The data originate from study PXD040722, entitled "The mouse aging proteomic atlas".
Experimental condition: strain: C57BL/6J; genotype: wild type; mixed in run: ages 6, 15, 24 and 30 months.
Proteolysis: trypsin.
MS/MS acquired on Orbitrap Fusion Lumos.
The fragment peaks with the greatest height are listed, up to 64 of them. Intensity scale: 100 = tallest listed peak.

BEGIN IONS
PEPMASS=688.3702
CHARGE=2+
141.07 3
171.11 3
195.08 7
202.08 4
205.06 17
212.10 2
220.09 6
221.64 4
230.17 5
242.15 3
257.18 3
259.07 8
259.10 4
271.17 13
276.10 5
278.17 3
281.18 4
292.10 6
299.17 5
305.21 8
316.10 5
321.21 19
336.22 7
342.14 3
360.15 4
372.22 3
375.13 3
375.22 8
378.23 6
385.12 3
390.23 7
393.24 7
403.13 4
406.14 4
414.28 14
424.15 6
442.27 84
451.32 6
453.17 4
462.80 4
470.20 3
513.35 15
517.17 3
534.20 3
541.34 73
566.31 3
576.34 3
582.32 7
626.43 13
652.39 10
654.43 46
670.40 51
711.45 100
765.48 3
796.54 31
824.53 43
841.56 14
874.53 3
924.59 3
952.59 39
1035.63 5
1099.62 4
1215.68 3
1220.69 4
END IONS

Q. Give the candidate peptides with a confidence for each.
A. [+304.2071]-HVIGLQM[+15.9949]GSN (secure, 99%)

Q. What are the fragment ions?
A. 171.11 = int(IG), 202.08 = y2-H2O, 205.06 = int(M[+15.9949]G), 220.09 = y2, 242.15 = int(LQ), 259.10 = y3-H2O, 276.10 = int(QM[+15.9949]), 292.10 = int(M[+15.9949]GS), 299.17 = int(GLQ), 305.21 = tag ion, 360.15 = y4-CH4SO, 406.14 = y4-H2O, 414.28 = a1, 424.15 = y4, 442.27 = b1, 513.35 = a2, 534.20 = y5-H2O, 541.34 = b2, 626.43 = a3, 654.43 = b3, 711.45 = b4, 796.54 = a5, 824.53 = b5, 924.59 = a6, 952.59 = b6, 1035.63 = b7-CH4SO, 1099.62 = b7

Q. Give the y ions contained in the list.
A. y2 and y4.

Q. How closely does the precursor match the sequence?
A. Calculated m/z: 688.3698; error: +0.6 ppm.

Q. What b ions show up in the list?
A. b1, b2, b3, b4, b5, b6 and b7.